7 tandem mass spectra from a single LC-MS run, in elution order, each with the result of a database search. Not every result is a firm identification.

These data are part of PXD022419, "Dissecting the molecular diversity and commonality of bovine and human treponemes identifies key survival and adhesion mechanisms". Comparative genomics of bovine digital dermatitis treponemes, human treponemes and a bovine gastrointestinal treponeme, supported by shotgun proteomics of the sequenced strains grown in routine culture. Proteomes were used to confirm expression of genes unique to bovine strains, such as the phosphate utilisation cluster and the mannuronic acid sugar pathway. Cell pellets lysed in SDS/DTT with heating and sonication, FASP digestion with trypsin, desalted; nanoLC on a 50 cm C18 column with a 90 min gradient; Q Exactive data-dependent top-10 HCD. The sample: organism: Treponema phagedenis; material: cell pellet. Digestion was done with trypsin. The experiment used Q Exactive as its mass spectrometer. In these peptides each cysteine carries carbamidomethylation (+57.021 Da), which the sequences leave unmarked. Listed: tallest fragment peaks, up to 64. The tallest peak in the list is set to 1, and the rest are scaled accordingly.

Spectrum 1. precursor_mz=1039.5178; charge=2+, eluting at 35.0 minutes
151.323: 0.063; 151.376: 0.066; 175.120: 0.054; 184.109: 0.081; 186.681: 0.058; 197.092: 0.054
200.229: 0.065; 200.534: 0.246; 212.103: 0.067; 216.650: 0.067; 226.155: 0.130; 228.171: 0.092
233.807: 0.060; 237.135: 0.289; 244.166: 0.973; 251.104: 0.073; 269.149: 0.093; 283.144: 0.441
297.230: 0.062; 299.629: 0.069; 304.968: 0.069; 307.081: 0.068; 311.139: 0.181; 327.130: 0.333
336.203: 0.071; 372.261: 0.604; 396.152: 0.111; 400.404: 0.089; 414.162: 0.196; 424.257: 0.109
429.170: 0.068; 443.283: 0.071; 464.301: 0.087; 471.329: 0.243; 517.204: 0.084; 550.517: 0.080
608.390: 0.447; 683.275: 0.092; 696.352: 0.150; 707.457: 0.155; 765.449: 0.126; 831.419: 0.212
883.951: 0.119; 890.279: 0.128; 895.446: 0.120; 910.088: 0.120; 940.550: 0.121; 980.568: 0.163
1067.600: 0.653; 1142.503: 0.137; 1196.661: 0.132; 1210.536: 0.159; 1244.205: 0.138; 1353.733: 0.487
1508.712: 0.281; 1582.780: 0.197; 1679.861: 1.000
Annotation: 1679.861 y15, 244.166 y2, 1067.600 y9, 372.261 y3, 1353.733 y12, 608.390 y5, 283.144 a2, 327.130 internal-PND, 237.135 internal-VH, 471.329 y4, 831.419 y15-18^2+, 414.162 internal-SPND, 311.139 b2, 980.568 y8, 707.457 y6, 226.155 y2-18, 883.951 y16^2+, 228.171 internal-VK, 464.301 internal-VHVK, 184.109 internal-PN-28, 251.104 internal-YS, 336.203 internal-VHV, 212.103 internal-PN
Likeliest peptide: FYSPNDSAQSCIVHVKPK with an M+1 precursor
Reliability: 99%
Not ruled out: n/a
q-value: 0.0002
Neutral mass: 2077.021 Da (M+1 peak)

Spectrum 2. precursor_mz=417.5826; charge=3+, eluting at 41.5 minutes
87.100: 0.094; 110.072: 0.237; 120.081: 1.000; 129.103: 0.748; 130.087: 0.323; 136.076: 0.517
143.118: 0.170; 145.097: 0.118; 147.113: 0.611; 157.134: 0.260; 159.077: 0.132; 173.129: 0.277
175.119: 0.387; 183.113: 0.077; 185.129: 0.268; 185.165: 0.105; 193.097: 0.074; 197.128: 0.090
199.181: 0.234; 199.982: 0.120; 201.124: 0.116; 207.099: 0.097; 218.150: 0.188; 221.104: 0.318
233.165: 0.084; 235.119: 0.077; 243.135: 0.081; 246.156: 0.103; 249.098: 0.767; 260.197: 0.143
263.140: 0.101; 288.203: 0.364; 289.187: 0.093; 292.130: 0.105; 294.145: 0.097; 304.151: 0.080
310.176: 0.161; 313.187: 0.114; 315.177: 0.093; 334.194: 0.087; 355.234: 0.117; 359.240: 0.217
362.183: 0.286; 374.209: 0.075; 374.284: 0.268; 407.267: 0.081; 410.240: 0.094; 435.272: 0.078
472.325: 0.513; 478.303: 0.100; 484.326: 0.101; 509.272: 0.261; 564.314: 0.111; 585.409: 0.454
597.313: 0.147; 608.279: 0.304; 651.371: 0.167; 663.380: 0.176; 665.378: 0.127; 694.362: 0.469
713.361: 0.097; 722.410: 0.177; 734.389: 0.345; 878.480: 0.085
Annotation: 120.081 immonium F, 129.103 y1-18, 147.113 y1, 136.076 immonium Y, 130.087 y1-17, 509.272 y5, 218.150 y2, 145.097 y3^2+, 201.124 y2-17, 292.130 internal-GYA, 713.361 y7, 289.187 y3
Likeliest peptide: LKVVPGFGYAAK with an M+1 precursor
Reliability: 70%
Not ruled out: n/a
Neutral mass: 1249.726 Da (M+1 peak)

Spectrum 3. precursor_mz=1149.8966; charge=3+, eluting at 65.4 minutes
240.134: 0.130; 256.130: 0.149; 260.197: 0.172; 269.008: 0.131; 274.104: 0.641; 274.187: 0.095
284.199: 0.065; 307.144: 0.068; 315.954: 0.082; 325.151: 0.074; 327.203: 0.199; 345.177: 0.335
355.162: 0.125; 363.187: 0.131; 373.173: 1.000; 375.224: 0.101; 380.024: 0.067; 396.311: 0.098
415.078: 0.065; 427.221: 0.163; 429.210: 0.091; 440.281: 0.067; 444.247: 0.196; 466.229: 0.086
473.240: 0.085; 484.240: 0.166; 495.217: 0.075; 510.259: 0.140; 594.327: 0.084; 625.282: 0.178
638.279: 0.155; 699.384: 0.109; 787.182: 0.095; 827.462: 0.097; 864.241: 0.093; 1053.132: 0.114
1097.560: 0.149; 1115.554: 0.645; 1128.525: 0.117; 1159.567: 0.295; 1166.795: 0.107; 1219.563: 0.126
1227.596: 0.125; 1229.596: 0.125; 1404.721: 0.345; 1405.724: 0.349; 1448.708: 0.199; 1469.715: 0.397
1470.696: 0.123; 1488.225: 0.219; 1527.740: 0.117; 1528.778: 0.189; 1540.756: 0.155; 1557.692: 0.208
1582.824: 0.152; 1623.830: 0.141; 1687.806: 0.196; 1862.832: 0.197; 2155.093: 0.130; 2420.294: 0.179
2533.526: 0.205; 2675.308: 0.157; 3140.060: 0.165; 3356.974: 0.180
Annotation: 373.173 b4, 1115.554 y10, 274.104 internal-SAD, 1469.715 b15, 345.177 a4, 1862.832 y16, 260.197 y2, 484.240 internal-PGTVE, 1582.824 b16, 256.130 internal-PGT, 1097.560 y10-18, 240.134 b3-18, 1229.596 y11, 355.162 b4-18, 1527.740 y28-18^2+, 375.224 y3
Likeliest peptide: VSADVPGTVEGNPVFIYHDAFNPNTAEVEDLK with an M+3 precursor
Reliability: 60%
Not ruled out: n/a
Neutral mass: 3446.668 Da (M+3 peak)

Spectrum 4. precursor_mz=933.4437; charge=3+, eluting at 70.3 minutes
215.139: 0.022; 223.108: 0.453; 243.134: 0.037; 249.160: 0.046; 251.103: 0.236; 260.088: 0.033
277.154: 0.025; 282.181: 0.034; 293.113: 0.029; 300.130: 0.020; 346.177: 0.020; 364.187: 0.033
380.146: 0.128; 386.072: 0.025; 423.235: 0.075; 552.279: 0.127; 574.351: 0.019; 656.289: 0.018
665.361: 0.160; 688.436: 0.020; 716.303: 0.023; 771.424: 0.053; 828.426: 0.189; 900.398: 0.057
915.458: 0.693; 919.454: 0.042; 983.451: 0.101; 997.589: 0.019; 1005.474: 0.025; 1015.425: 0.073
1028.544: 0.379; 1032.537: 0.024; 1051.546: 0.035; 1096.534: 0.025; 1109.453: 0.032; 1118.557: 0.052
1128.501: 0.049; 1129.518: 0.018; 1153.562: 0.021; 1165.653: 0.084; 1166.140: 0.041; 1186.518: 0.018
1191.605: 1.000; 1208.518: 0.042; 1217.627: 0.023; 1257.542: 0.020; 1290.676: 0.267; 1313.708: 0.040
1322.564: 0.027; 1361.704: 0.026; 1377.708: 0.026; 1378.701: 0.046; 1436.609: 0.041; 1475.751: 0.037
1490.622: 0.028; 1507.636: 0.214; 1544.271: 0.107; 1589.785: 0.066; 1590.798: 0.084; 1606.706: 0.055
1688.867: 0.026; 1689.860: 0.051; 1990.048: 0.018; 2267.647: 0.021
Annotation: 1191.605 y9, 915.458 y7, 223.108 a2, 1028.544 y8, 1290.676 y10, 251.103 b2, 1507.636 b13, 828.426 y6, 665.361 y5, 380.146 b3, 552.279 y4, 1590.798 y13 isotope, 423.235 y3, 1589.785 y13, 1606.706 b14, 1689.860 y14 isotope, 249.160 internal-YL-28, 1208.518 b10, 1436.609 b12, 1475.751 y12, 243.134 internal-EL, 364.187 internal-YLS, 1109.453 b9, 293.113 internal-YE, 1490.622 b13-17, 1322.564 b11, 1688.867 y14, 1361.704 y11, 277.154 internal-YL, 215.139 internal-EL-28, 300.130 internal-NNA, 346.177 internal-YLS-18
Likeliest peptide: SYELDSYNHVNNAVYLSYLEFTR with an M+1 precursor
Reliability: 99%
Not ruled out: n/a
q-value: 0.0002
Neutral mass: 2797.309 Da (M+1 peak)

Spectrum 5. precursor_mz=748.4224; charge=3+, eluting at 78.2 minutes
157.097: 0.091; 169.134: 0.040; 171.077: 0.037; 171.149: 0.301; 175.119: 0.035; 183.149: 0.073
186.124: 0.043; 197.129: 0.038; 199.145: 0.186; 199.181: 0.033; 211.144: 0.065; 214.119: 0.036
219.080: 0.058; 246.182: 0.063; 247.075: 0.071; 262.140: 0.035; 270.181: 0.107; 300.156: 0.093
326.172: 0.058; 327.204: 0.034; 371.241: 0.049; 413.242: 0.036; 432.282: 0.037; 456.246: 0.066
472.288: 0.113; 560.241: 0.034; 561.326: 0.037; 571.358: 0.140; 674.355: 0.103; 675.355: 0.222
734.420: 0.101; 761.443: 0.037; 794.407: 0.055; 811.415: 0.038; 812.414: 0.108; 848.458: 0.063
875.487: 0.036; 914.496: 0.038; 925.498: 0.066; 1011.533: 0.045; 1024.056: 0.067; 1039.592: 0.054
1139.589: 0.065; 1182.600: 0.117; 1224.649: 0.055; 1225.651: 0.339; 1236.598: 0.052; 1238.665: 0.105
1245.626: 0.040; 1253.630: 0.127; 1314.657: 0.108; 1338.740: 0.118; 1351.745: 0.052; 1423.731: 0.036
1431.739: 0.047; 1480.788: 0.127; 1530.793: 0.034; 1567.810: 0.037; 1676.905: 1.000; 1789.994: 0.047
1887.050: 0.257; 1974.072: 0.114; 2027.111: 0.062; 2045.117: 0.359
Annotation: 1676.905 y15, 2045.117 y19, 171.149 a2, 1887.050 y17, 199.145 b2, 1480.788 y13, 1974.072 y18, 270.181 b3, 1238.665 y11, 183.149 internal-PL-28, 211.144 internal-PL, 1139.589 y10, 246.182 y2, 2027.111 y19-18, 326.172 internal-PVE, 1351.745 y12, 1789.994 y16, 169.134 internal-PV-28, 197.129 internal-PV, 561.326 y5, 761.443 y7, 432.282 y4, 875.487 y8
Likeliest peptide: VVASPLPVEIVELNTVESVVK with a sodium ion in place of a proton (+21.982 Da) (unlocalised)
Reliability: 90%
Not ruled out: n/a
Neutral mass: 2242.245 Da

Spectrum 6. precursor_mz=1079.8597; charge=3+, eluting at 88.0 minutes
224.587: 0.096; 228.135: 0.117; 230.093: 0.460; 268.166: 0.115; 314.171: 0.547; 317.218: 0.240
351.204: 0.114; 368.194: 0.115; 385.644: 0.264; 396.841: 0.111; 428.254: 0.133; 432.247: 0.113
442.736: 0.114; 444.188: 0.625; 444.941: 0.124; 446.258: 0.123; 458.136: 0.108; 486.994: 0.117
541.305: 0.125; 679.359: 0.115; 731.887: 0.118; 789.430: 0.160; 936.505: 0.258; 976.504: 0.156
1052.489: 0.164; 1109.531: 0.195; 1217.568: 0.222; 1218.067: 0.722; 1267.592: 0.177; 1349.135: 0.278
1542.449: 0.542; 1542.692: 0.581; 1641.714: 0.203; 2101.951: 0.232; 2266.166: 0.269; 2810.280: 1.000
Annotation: 2810.280 y24, 1218.067 y21^2+ isotope, 314.171 b3, 936.505 y8, 317.218 y3, 1217.568 y21^2+, 789.430 y7, 428.254 y4-18, 541.305 b5, 446.258 y4
Likeliest peptide: EAIINYVSMLGCSYEEGRDLFTLEELGK with an M+1 precursor
Reliability: 90%
Not ruled out: n/a
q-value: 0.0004
Neutral mass: 3236.557 Da (M+1 peak)

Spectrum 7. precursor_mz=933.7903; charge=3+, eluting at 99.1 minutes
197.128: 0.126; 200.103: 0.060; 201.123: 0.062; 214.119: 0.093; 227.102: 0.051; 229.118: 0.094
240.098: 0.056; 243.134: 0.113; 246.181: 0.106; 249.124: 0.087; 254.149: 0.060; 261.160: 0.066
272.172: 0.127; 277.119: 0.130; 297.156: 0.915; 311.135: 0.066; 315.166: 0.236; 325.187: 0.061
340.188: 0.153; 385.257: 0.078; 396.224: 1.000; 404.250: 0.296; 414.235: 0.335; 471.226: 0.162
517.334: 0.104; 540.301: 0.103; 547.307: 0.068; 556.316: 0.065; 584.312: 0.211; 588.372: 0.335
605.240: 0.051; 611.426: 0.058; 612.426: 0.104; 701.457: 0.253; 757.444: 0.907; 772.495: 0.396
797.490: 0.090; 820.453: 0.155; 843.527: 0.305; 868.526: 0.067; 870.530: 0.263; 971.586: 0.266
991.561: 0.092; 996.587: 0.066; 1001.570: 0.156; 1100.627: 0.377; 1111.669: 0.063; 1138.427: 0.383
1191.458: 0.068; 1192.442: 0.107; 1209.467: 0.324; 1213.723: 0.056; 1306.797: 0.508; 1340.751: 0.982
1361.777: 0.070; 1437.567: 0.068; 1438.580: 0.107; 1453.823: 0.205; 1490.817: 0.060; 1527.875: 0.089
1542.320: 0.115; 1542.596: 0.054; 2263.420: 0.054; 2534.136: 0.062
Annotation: 772.495 y8, 1138.427 b11, 1100.627 y11, 588.372 y6, 1209.467 b12, 843.527 y9, 404.250 y4, 971.586 y10, 701.457 y7, 277.119 b2, 1192.442 b12-17, 1438.580 b14 isotope, 246.181 y2, 517.334 y5, 249.124 a2, 1191.458 b12-18, 1437.567 b14, 1213.723 y12
Likeliest peptide: FEN[+0.9840]GTSDNSNAAVEFLEQAAIALSAVK with an M+2 precursor
Reliability: 65%
Not ruled out: FENGTSDN[+0.9840]SNAAVEFLEQAAIALSAVK with an M+2 precursor - 15%; FENGTSDNSN[+0.9840]AAVEFLEQAAIALSAVK with an M+2 precursor - 10%
Neutral mass: 2798.349 Da (M+2 peak)